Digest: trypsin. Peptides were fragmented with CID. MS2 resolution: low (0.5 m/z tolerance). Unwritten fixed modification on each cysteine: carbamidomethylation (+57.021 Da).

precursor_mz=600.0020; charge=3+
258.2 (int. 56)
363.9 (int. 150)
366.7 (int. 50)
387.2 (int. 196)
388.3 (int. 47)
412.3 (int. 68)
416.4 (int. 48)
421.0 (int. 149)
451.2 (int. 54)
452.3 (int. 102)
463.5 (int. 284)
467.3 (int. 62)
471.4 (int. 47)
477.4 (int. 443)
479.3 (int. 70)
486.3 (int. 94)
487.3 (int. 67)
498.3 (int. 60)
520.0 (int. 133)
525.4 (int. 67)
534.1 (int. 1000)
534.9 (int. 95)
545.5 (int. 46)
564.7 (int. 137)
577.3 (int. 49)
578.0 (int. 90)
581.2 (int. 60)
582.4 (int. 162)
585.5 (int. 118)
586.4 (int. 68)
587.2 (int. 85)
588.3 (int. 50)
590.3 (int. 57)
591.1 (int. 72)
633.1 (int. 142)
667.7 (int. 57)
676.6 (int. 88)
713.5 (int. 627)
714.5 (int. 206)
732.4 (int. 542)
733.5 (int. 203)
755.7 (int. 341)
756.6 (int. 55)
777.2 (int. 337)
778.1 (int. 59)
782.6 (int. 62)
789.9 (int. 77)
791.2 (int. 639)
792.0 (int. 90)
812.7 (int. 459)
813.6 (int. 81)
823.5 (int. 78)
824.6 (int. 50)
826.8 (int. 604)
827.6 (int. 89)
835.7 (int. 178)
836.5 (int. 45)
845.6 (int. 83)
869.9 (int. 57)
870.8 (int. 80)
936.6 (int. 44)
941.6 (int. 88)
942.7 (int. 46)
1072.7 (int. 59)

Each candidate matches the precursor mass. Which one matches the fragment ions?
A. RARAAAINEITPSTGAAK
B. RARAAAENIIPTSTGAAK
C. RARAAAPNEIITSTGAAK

B, i.e. RARAAAENIIPTSTGAAK.

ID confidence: 0.99
Ion assignments:
y8: 732.4
y8++: 366.7
y9: 845.6
y11: 1072.7
b7++: 363.9
b8++: 421.0
b9++: 477.4
b11++: 582.4
b12++: 633.1
b13++: 676.6
b15++: 755.7
b16++: 791.2
b17++: 826.8
b10++ or y6: 534.1
y8 iso1: 733.5